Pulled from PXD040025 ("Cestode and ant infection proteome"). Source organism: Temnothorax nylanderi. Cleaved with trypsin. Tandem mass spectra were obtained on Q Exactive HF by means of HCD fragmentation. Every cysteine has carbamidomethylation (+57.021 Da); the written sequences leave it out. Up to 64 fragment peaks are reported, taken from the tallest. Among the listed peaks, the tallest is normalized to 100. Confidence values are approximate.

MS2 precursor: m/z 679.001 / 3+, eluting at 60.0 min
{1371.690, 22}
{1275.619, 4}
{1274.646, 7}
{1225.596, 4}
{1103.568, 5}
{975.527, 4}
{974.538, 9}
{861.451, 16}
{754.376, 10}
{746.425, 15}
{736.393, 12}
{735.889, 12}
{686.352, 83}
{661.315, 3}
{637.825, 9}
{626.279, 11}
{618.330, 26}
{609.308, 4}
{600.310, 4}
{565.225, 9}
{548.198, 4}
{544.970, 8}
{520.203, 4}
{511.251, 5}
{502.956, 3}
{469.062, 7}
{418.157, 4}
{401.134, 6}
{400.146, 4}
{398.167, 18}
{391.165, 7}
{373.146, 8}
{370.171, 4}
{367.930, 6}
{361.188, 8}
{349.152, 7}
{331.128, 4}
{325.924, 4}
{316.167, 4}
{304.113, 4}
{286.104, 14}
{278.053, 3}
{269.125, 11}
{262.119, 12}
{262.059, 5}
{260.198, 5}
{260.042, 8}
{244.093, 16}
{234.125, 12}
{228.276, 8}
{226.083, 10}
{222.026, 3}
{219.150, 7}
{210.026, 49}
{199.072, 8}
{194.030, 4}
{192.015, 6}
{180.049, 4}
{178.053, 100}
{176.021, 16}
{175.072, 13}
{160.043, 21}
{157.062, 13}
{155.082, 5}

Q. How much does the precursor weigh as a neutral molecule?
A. By the relation M = (m/z − 1.00728) × 3, M is 2033.981 Da.

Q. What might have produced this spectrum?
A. SSENFVPGNEIDKPCTIK (firm)

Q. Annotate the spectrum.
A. 260.198 = y(2) | 618.330 = y(5) | 746.425 = y(6) | 861.451 = y(7) | 974.538 = y(8) | 1103.568 = y(9) | 609.308 = y(10)(2+) | 1274.646 = y(11) | 637.825 = y(11)(2+) | 1371.690 = y(12) | 686.352 = y(12)(2+) | 735.889 = y(13)(2+) | 175.072 = b(2) | 304.113 = b(3) | 418.157 = b(4) | 565.225 = b(5) | 600.310 = y(5)-H2O | 157.062 = b(2)-H2O | 286.104 = b(3)-H2O | 400.146 = b(4)-H2O | 401.134 = b(4)-NH3 | 548.198 = b(5)-NH3 | 269.125 = internal PGN | 331.128 = internal SEN | 361.188 = internal NFV | 391.165 = internal ENF | 398.167 = internal PGNE | 511.251 = internal PGNEI | 626.279 = internal PGNEID | 736.393 = y(13)(2+) 13C

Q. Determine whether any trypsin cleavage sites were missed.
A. It has none.